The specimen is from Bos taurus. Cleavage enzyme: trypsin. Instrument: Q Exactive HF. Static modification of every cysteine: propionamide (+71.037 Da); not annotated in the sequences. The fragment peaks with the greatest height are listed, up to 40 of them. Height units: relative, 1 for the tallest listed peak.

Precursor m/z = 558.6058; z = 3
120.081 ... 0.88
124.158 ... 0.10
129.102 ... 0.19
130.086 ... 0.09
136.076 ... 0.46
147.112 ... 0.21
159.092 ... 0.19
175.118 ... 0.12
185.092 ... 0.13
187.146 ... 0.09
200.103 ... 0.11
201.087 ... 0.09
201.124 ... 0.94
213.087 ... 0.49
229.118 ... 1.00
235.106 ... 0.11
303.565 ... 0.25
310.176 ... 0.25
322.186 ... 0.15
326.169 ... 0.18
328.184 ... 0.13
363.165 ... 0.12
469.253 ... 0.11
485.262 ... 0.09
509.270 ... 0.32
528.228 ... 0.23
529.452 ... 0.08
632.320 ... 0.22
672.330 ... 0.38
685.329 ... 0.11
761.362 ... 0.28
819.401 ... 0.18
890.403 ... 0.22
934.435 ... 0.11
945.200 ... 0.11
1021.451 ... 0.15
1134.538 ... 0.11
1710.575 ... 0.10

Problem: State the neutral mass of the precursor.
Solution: Multiplying (m/z − 1.00728) by 3 gives a neutral mass of 1672.796 Da.

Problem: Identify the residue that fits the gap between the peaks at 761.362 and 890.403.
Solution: It works out to 129.041, which fits glutamate (E) (residue mass 129.043).

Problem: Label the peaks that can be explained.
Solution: 175.12: y1 +R; 322.19: y2 +F; 469.25: y3 +F; 632.32: y4 +Y; 761.36: y5 +E; 890.40: y6 +E; 201.09: b2 +AE; 685.33: b7; 120.08: imm. F; 136.08: imm. Y; 159.09: imm. W

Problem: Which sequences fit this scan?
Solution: AEWLGGAVEEYFFR
Reliability: 0.99

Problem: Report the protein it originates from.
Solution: Pre-rRNA-processing protein TSR2 homolog (TSR2, Q3T090), residues 43 to 56.

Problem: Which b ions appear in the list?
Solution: b2 and b7.